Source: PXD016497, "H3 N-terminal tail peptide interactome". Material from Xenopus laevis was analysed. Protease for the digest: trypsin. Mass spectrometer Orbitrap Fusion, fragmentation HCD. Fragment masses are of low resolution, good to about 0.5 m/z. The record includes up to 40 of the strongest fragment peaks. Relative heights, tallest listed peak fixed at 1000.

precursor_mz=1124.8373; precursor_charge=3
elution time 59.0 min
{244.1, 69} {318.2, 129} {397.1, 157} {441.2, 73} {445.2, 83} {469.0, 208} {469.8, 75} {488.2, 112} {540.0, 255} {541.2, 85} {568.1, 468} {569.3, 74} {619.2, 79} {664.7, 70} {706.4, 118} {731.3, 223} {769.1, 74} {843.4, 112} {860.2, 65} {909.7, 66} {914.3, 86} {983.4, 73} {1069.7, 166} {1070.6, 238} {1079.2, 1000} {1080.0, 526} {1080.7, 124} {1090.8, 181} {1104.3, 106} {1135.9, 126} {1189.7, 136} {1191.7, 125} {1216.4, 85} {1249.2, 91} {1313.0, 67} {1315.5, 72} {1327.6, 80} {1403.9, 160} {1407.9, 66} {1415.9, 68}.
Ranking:
#1 SGNADVYENEIPGGQYTNLHFQAHSMGLGNK with an aluminium ion in place of three protons (+23.958 Da); the site is not settled (confidence 40%)
#2 another sequence or form (confidence 60%)
Precursor neutral mass: 3371.490 Da
Assignments: 318.2: y3, 488.2: y5, 619.2: y6, 706.4: y7, 843.4: y8, 914.3: y9, 1189.7: y11, 909.7: y16 2+, 1079.2: y20 2+, 1135.9: y21 2+, 469.0: b5, 568.1: b6, 731.3: b7, 860.2: b8, 1216.4: b11, 244.1: y2-NH3, 441.2: a5, 469.8: b5 iso1, 569.3: b6 iso1